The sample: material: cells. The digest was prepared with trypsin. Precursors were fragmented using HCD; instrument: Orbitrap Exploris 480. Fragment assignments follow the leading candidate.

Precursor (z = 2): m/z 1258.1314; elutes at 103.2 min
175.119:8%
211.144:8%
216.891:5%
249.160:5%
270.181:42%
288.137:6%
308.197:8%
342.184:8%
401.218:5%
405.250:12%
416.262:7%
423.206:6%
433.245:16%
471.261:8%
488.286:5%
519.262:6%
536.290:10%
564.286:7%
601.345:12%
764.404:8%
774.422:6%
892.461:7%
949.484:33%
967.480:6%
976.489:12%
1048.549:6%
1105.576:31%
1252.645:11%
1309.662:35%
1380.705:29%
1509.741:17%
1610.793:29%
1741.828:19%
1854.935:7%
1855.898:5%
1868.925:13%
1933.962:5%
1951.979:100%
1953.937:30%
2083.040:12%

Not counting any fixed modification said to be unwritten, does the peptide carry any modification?
No, there is none to report.

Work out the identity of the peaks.
y1 +R 175.119, y4 +GAL 416.262, y6 +GQ 601.345, y7 +Y 764.404, y9 +GA 892.461, y10 +G 949.484, y11 +V 1048.549, y12 +G 1105.576, y13 +F 1252.645, y14 +G 1309.662, y15 +A 1380.705, y16 +E 1509.741, y17 +T 1610.793, y18 +M 1741.828, y19 +L 1854.935, y20 +P 1951.979, y20^2 976.489, b3 +GVL 270.181, b4 +Y 433.245, b5 +M 564.286, b7 +PL 774.422, y20-H2O 1933.962, y20-H2O^2 967.480, b20-H2O 1953.937, a4 405.250, a5 536.290, int. PL 211.144, int. MPL 342.184

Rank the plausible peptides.
GVLYMPLMTEAGFGVGGAYGQGALR
Confidence: confident

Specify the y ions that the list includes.
y1, y4, y6, y7, y9, y10, y11, y12, y13, y14, y15, y16, y17, y18, y19 and y20.

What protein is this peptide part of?
Ysc84 actin-binding domain-containing protein (Pden_3808, A1B8N0), residues 63 to 87.

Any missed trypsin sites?
There are none.